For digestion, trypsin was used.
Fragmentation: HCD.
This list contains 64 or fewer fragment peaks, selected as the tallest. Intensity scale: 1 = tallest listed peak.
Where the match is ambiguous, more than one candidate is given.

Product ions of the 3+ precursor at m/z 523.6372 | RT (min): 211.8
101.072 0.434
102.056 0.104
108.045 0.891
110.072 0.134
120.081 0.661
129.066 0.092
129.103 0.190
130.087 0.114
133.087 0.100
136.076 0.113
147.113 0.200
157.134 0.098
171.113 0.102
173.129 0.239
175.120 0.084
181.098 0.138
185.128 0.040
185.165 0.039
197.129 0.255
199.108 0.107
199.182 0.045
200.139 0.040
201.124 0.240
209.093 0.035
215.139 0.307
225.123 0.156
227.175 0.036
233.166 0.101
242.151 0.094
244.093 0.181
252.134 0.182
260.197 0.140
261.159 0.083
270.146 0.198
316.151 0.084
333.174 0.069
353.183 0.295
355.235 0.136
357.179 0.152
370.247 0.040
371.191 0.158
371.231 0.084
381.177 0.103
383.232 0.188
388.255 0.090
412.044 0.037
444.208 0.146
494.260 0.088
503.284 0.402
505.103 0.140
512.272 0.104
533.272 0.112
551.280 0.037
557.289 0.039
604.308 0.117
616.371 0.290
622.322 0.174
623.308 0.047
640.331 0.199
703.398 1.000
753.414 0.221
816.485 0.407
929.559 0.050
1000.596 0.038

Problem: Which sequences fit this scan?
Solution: EIQPTAILSLDQIK (99%)

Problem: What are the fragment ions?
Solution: imm. Q at 101.072 | a1 at 102.056 | y1-H2O at 129.103 | y1-NH3 at 130.087 | y1 at 147.113 | AI-CO internal at 157.134 | PT-CO internal at 171.113 | LS-CO internal at 173.129 | PT-H2O internal at 181.098 | AI internal at 185.128 | PT internal at 199.108 | IL-CO internal at 199.182 | LS internal at 201.124 | a2 at 215.139 | b2-H2O at 225.123 | IL internal at 227.175 | IQ internal at 242.151 | DQ internal at 244.093 | PTA-H2O internal at 252.134 | y2 at 260.197 | PTA internal at 270.146 | SLD internal at 316.151 | b3-H2O at 353.183 | LDQ internal at 357.179 | y3-H2O at 370.247 | b3 at 371.191 | y3-NH3 at 371.231 | PTAI internal at 383.232 | y3 at 388.255 | SLDQ internal at 444.208 | y4 at 503.284 | b5-H2O at 551.280 | y5 at 616.371 | b6-H2O at 622.322 | b6-NH3 at 623.308 | b6 at 640.331 | y6 at 703.398 | b7 at 753.414 | y7 at 816.485 | y8 at 929.559 | y9 at 1000.596

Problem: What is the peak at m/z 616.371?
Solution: The annotation at m/z 616.371 is y5, which stands for the last 5 residues (LDQIK), charge 1+.

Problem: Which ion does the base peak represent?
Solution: The ion at m/z 703.398 is y6, corresponding to the last 6 residues (SLDQIK), charge 1+.

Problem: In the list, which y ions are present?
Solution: y1, y2, y3, y4, y5, y6, y7, y8 and y9.